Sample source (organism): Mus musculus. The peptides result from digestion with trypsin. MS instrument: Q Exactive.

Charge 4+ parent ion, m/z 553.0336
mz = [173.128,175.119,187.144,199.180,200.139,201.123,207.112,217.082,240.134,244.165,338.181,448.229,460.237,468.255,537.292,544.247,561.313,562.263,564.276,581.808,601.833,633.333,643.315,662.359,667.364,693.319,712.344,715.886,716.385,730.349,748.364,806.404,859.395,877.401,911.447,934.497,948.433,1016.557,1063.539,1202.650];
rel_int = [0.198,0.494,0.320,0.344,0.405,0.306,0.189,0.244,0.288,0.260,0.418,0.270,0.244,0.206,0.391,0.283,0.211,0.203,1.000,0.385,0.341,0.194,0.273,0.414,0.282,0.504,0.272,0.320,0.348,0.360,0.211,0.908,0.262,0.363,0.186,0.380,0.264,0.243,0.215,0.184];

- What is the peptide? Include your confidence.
  EFREVSEAVVEKLEPEYR
Estimated confidence: 99%

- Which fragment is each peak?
  175.119	y1
217.082	SE internal
338.181	y2
544.247	b4-H2O
562.263	b4
564.276	y4
581.808	y9++
643.315	b5-H2O
693.319	y5
730.349	b6-H2O
748.364	b6
806.404	y6
859.395	b7-H2O
877.401	b7
934.497	y7
948.433	b8
1063.539	y8

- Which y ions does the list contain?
  y1, y2, y4, y5, y6, y7, y8 and y9.